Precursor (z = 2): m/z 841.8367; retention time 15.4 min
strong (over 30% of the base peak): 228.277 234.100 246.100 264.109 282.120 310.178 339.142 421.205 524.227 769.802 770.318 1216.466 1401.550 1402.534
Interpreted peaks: 310.18 is y2, 1216.47 is y10, 1401.55 is y12, 769.80 is y13++, 282.12 is b3, 339.14 is b4, 524.23 is b6, 421.21 is y3-NH3, 264.11 is b3-H2O
Proposed peptide: GSHGQGC[Carbamidomethyl]GC[Carbamidomethyl]ENTQYK (probable, 90%)
Modifications: carbamidomethylation on C7 and carbamidomethylation on C9
Monoisotopic mass: 1681.6573 Da
Intensity explained: 68%
Order taken from the database: G1-S2, C7-Q13, Y14-K15

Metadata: The sample was obtained from Temnothorax nylanderi. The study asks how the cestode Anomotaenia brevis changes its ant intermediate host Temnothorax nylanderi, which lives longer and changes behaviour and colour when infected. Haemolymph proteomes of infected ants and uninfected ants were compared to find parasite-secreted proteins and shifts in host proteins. The protease here was trypsin. The mass spectrometer used was Q Exactive HF, with HCD as the fragmentation method.